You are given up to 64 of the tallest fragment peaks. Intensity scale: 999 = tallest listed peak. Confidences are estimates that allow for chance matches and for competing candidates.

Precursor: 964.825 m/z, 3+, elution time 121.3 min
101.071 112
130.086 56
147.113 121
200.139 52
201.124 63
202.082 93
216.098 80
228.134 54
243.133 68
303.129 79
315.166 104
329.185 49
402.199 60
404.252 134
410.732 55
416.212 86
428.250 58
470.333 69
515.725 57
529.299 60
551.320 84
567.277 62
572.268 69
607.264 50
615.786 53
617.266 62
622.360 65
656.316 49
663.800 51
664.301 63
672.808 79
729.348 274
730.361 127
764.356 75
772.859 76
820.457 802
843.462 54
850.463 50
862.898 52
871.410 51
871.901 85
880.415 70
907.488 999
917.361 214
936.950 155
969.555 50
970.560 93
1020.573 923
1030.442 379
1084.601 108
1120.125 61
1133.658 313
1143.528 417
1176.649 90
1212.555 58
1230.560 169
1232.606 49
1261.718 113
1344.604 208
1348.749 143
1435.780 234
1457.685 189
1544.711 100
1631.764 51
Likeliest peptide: DESERDGQILSNISSQLLSPTAFSAVK [99%]
Modifications: none
Molecular formula: C123H202N34O46
Monoisotopic mass: 2891.4512 Da
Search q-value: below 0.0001
Neutral mass: 2891.453 Da
Order not shown by the fragments: D1-Q8, P20-T21, S24-V26
Annotation: 101.071 (imm Q), 130.086 (y1-NH3), 147.113 (y1), 200.139 (NI-CO internal), 201.124 (LS internal), 202.082 (SN internal), 216.098 (SQ internal), 228.134 (NI internal), 303.129 (SSQ internal), 315.166 (LSN internal), 329.185 (SQL internal), 402.199 (SNIS internal), 404.252 (y4), 410.732 (y8++), 416.212 (ISSQ internal), 428.250 (ILSN internal), 515.725 (b9++), 551.320 (y5), 572.268 (b10++), 615.786 (b11++), 622.360 (y6), 663.800 (b12-H2O++), 664.301 (b12-H2O++ isotope), 672.808 (b12++), 729.348 (b13++), 764.356 (b14-NH3++), 772.859 (b14++), 820.457 (y8), 871.410 (b16-H2O++), 871.901 (b16-NH3++), 880.415 (b16++), 907.488 (y9), 917.361 (b8), 936.950 (b17++), 1020.573 (y10), 1030.442 (b9), 1133.658 (y11), 1143.528 (b10), 1212.555 (b11-H2O), 1230.560 (b11), 1261.718 (y12), 1344.604 (b12), 1348.749 (y13), 1435.780 (y14), 1457.685 (b13), 1544.711 (b14), 1631.764 (b15)

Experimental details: Protein digestion was performed with trypsin. Fragment spectra were generated by HCD and measured on Orbitrap Exploris 480.